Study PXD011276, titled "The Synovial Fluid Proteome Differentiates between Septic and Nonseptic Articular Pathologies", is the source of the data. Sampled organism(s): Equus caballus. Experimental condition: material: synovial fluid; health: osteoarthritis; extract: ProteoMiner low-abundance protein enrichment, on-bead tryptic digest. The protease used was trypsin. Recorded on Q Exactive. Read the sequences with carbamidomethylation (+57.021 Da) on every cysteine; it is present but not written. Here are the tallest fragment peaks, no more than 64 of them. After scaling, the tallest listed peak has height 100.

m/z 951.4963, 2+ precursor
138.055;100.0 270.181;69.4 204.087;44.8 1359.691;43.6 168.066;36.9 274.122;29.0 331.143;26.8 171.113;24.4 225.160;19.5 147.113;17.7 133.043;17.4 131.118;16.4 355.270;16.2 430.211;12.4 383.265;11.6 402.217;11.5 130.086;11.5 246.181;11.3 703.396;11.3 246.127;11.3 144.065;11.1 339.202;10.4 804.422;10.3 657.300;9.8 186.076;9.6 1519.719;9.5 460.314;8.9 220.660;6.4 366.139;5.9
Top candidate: LGVLCPTGCQLQDTLVK
Est. probability: 0.99
PTMs: only the fixed ones | Elemental formula: C81H140N22O26S2 | Precursor error: +1.6 ppm | Share of listed intensity explained: 44% | Cleavages seen: 8 of 16 | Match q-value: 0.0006 | Protein: Fibrinogen beta chain (FGB, F6PH38) | Protein's organism: Equus caballus
Annotation: y1-NH3 130.086; immonium C(cam) 133.043; y1 147.113; b2 171.113; y2 246.181; b3 270.181; a4 355.270; b4 383.265; internal-GVLC 430.211; y4 460.314; internal-PTGCQL 657.300; y6 703.396; y12 1359.691; y13 1519.719